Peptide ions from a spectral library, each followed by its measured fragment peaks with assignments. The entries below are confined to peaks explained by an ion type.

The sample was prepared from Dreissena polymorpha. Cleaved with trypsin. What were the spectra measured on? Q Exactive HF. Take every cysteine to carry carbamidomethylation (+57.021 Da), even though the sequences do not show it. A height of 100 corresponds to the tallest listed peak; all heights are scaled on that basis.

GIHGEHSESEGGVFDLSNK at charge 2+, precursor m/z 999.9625
```
	147.112 (22) "y1"
	195.087 (18) "internal-HG"
	244.129 (20) "y2-NH3"
	261.156 (64) "y2"
	290.160 (45) "b3-H2O"
	306.119 (7) "internal-HGE-H2O"
	308.172 (57) "b3"
	324.130 (26) "internal-HGE"
	331.162 (14) "y3-NH3"
	348.188 (100) "y3"
	365.192 (26) "b4"
	461.272 (76) "y4"
	466.241 (13) "a5"
	494.236 (57) "b5"
	560.735 (6) "b11^2+"
	576.299 (37) "y5"
	589.246 (44) "b12^2+"
	603.302 (26) "a6"
	631.296 (36) "b6"
	638.780 (18) "b13^2+"
	639.279 (19) "b13^2+ M+1"
	718.324 (14) "b7"
	723.367 (42) "y6"
	760.822 (7) "b15-H2O^2+"
	769.828 (33) "b15^2+"
	829.358 (13) "b8-H2O"
	847.366 (27) "b8"
	879.458 (6) "y8"
	905.909 (6) "y17-H2O^2+"
	906.395 (7) "y17-NH3^2+"
	914.907 (30) "y17^2+"
	934.404 (14) "b9"
	936.468 (23) "y9"
	990.959 (7) "precursor-H2O^2+"
	991.449 (18) "precursor-NH3^2+"
	1045.433 (23) "b10-H2O"
	1063.437 (27) "b10"
	1120.467 (17) "b11"
	1152.551 (23) "y11"
	1177.486 (27) "b12"
	1248.556 (14) "a13"
	1276.554 (48) "b13"
	1281.588 (14) "y12"
	1368.615 (44) "y13"
	1423.618 (19) "b14"
	1424.627 (20) "b14 M+1"
	1505.695 (31) "y14"
	1538.651 (52) "b15"
	1651.726 (18) "b16"
	1691.761 (28) "y16"
```
Reliability: 99%

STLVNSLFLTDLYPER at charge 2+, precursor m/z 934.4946
```
	136.075 (9) "Y immonium"
	171.076 (11) "b2-H2O"
	175.119 (28) "y1"
	185.165 (9) "internal-LV-CO"
	189.087 (13) "b2"
	197.129 (3) "internal-TL-H2O"
	201.123 (3) "internal-SL"
	202.083 (6) "internal-NS"
	213.160 (7) "internal-LV"
	215.139 (7) "internal-TL"
	227.102 (7) "internal-PE"
	284.160 (85) "b3-H2O"
	301.151 (7) "internal-VNS"
	302.171 (35) "b3"
	315.167 (4) "internal-NSL"
	384.186 (18) "y3-NH3"
	401.212 (72) "y3"
	414.232 (3) "internal-LVNS"
	462.234 (4) "internal-NSLF"
	564.278 (30) "y4"
	585.293 (3) "b6-NH3"
	602.317 (3) "b6"
	677.361 (58) "y5"
	792.388 (22) "y6"
	893.432 (44) "y7"
	1006.520 (54) "y8"
	1153.587 (100) "y9"
	1266.675 (39) "y10"
	1335.697 (3) "y11-H2O"
	1353.702 (33) "y11"
	1449.755 (6) "b13-H2O"
	1450.734 (14) "b13-NH3"
	1566.815 (18) "y13"
```
Reliability: 99%

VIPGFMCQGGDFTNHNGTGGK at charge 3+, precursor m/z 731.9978
```
	155.081 (78) "internal-PG"
	185.165 (100) "a2"
	204.135 (21) "y2"
	205.097 (6) "internal-GF"
	213.160 (29) "b2"
	261.155 (39) "y3"
	289.097 (19) "internal-CQ"
	292.078 (17) "internal-MC"
	302.150 (95) "internal-PGF"
	335.667 (6) "y7^2+"
	362.204 (7) "y4"
	419.225 (33) "y5"
	433.191 (19) "internal-PGFM"
	516.747 (21) "y10^2+"
	533.268 (49) "y6"
	593.219 (8) "internal-PGFMC"
	631.280 (17) "y13^2+"
	661.281 (23) "y19^3+"
	670.327 (36) "y7"
	686.803 (8) "y14-NH3^2+"
	695.315 (7) "y14^2+"
	766.814 (14) "y15-NH3^2+"
	775.328 (19) "y15^2+"
	784.371 (33) "y8"
	832.336 (7) "y16-NH3^2+"
	840.842 (14) "y16^2+"
	868.396 (7) "y9-NH3"
	885.413 (31) "y9"
	942.899 (7) "y18^2+"
	991.417 (20) "y19^2+"
	1032.491 (29) "y10"
	1204.541 (21) "y12"
	1243.530 (5) "y13-H2O"
	1244.523 (16) "y13-NH3"
	1261.549 (47) "y13"
	1372.596 (17) "y14-NH3"
	1389.612 (6) "y14"
```
Reliability: 99%